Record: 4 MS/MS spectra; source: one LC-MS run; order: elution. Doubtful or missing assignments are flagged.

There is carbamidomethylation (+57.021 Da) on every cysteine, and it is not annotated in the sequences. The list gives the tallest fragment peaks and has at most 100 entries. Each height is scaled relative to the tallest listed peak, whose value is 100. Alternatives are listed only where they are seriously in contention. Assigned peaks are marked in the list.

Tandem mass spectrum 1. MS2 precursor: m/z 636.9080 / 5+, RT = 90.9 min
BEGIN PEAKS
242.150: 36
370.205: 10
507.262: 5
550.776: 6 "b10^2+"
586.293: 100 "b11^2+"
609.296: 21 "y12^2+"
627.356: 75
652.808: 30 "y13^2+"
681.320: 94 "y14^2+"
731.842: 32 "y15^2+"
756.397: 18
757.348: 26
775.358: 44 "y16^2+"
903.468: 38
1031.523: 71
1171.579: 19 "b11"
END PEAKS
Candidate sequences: {"VETHNHPTAIAPFSGASTGSGGEIRDEGATGR isolated at M+1": "60%", "something else": "40%"}

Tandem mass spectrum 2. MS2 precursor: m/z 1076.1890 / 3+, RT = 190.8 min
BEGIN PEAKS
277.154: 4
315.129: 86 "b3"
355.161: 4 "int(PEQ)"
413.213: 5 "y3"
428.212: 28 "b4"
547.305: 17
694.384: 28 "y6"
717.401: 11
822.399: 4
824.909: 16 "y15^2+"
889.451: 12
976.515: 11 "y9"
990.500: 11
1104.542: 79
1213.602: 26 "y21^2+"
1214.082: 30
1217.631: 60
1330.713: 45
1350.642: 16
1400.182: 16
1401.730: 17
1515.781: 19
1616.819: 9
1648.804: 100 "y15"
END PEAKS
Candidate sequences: {"ANEIVASDPEQYFLPGQFENPANPAIHEK isolated at M+1": "70%", "ANEIVASDPEQ[Deamidated]YFLPGQFENPANPAIHEK": "20%"}

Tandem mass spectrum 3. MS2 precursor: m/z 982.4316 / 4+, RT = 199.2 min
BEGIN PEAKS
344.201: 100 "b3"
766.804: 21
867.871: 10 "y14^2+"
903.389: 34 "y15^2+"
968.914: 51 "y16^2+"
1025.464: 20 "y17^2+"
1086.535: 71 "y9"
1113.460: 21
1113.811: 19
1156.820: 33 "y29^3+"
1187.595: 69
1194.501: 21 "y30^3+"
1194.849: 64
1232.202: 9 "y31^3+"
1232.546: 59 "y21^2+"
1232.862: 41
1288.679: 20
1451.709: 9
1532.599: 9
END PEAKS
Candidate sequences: {"MVILMDDEDRENEGDIIMAAECCQPEHINFMAK isolated at M+2": "70%", "MVILMDDEDRENEGDLIMAAECCQPEHINFMAK isolated at M+2": "10%", "MVILMDDEDREN[Deamidated]EGDIIMAAECCQPEHINFMAK isolated at M+1": "5%"}

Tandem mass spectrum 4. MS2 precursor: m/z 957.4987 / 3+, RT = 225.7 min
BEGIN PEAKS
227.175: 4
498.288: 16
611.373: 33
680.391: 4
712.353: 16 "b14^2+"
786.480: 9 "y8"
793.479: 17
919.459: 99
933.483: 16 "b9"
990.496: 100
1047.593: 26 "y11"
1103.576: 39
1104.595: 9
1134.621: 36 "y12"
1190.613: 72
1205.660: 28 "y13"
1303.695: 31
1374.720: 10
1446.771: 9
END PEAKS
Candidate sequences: {"HQGNAQALLTFGNAGALASGGFGTALGVIR isolated at M+1": "30%", "HQGNAQALLTFGN[Deamidated]AGALASGGFGTALGVIR": "30%", "something else": "40%"}

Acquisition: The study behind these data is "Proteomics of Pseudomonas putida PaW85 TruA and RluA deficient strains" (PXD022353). Sample: Pseudomonas putida KT2440. Sample details: strain: PaW85 (KT2440 isogenic); material: whole cells; genotype: wild type; medium: M9 glucose + casamino acids; time: mid-log phase. The peptides come from proteins digested with trypsin. The instrument in this experiment was LTQ Orbitrap XL.